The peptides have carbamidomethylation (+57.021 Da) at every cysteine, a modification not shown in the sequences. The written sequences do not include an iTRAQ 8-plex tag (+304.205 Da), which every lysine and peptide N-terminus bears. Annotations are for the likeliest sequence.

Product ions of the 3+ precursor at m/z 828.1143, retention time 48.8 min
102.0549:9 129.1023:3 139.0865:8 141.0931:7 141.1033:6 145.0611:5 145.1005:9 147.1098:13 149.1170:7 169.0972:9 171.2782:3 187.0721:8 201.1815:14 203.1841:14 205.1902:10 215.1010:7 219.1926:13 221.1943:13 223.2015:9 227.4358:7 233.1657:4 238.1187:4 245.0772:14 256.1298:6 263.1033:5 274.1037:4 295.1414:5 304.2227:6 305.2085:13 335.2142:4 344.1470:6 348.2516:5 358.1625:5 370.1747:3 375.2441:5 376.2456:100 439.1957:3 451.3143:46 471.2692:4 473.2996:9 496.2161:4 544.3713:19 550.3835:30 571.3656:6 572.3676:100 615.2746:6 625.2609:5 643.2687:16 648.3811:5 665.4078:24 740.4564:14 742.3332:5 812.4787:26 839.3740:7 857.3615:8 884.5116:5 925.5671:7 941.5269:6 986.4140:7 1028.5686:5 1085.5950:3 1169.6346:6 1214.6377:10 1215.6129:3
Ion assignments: 102.0549 Imm-E, 145.0611 int(SG), 169.0972 int(PA), 187.0721 int(GE), 215.1010 int(VD), 238.1187 int(PAS-H2O), 245.0772 int(DE), 256.1298 int(PAS), 263.1033 int(FD), 274.1037 int(SGE), 305.2085 intact tag, 348.2516 a1+, 376.2456 b1+, 451.3143 y1+, 473.2996 b2+, 544.3713 a3+, 550.3835 y2+, 572.3676 b3+, 648.3811 y3-NH3+, 665.4078 y3+, 740.4564 b5+, 812.4787 y4+, 884.5116 b7+, 925.5671 y5+, 941.5269 b8+, 1028.5686 b9+, 1085.5950 b10+, 1169.6346 y7+, 1214.6377 b11+
Possible peptides:
1. APVPASGGSGEVDELFDVK	confident
Mods: only the fixed ones
Chemical formula: C96[13C]14H176N26[15N]2O36
Monoisotopic mass: 2481.3212 Da
Error: -0.1 ppm
Precursor neutral mass: 2481.321 Da
Cleavage: one end was not made by the enzyme

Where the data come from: The origin of the sample is Capra hircus. Sample conditions: strain: Anhui white goat; material: ovary; itraq mix: prepubertal and pubertal ovaries. Digestion enzyme: trypsin. Acquisition was done on Q Exactive HF.